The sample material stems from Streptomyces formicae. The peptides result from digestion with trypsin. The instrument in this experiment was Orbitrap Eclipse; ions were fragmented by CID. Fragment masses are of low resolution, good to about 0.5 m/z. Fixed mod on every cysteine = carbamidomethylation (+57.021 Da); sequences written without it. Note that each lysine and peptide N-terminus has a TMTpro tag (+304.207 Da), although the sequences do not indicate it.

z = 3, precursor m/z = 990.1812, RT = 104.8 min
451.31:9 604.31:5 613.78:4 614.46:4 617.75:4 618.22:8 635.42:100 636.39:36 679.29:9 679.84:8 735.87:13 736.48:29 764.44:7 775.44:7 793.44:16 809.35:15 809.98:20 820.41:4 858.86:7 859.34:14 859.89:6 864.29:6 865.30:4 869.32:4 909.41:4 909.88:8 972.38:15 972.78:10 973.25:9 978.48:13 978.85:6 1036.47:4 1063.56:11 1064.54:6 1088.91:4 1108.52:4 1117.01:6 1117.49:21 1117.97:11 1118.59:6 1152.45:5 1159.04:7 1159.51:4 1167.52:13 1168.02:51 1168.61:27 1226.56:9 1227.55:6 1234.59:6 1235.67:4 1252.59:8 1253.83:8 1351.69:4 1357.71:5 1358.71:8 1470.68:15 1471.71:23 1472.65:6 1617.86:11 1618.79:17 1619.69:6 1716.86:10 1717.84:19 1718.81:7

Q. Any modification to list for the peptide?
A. Negative.

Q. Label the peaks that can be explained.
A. 451.31: y1, 635.42: y3, 736.48: y4, 793.44: y5, 1036.47: y7, 1252.59: y9, 1351.69: y10, 604.31: b3, 820.41: b5, 1063.56: b7, 1226.56: b8, 1357.71: b9, 679.29: b9^2, 1470.68: b10, 735.87: b10^2, 1617.86: b11, 809.35: b11^2, 1716.86: b12, 858.86: b12^2, 909.41: b13^2, 1117.49: b17^2, 1168.02: b18^2, 775.44: y5-H2O, 1234.59: y9-H2O, 636.39: y3+i, 1064.54: b7+i, 1227.55: b8+i

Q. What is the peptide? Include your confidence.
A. SLVESGWYMLFVTDDQGTPSK
Reliability: 0.99

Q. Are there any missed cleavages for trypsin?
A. No missed cleavages.

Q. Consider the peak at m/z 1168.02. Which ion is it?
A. The m/z 1168.02 peak is b18^2, meaning the first 18 residues (SLVESGWYMLFVTDDQGT), charge 2+.